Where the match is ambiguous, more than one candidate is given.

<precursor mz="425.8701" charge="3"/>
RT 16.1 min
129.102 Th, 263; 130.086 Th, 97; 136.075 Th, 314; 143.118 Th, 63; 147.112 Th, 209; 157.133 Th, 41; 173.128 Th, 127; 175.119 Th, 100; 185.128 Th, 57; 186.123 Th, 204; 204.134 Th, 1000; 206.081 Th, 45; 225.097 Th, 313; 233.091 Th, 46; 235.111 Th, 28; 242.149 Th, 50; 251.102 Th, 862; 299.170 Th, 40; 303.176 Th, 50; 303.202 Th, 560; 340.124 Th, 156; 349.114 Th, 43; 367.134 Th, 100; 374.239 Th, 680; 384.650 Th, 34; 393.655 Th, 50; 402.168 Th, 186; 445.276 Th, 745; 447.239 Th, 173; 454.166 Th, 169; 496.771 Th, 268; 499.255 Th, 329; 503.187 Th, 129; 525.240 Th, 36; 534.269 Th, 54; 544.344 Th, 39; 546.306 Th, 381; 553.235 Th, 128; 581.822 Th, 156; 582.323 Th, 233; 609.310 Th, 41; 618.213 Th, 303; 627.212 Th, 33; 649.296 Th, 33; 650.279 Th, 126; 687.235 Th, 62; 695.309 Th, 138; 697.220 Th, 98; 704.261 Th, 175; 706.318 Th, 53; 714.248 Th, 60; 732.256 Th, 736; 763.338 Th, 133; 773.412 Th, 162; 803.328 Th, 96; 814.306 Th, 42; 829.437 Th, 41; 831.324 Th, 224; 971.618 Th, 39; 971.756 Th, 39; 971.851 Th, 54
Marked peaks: y1-H2O = 129.10, y1-NH3 = 130.09, immonium Y = 136.08, y1 = 147.11, y2-H2O = 186.12, y2 = 204.13, int SH = 225.10, int VAA = 242.15, a2 = 251.10, int AAVG = 299.17, y3 = 303.20, int SHD = 340.12, int HDN = 367.13, y4 = 374.24, y5 = 445.28, int SHDN = 454.17, y10++ = 499.26, b4 = 503.19, y6 = 544.34, b5 = 618.21, a6 = 704.26, b6-H2O = 714.25, b6 = 732.26, y8 = 773.41, a7 = 803.33, b7 = 831.32
Sequences that fit:
- DYSHDNVAAVGK - confident
Molecular formula: C54H82N16O20
Error: -0.5 ppm
Intensity explained: 71%
Protein match: Cation-transporting ATPase (SS50377_17669, V6LEI0)
Protein's organism: Spironucleus salmonicida
Neutral mass: 1274.588 Da

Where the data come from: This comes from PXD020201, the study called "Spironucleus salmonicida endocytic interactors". This one is from Spironucleus salmonicida. Sample conditions: extract: native anti-HA co-immunoprecipitation eluate. Cleavage enzyme: trypsin. Mass spectrometer: Orbitrap Fusion Lumos.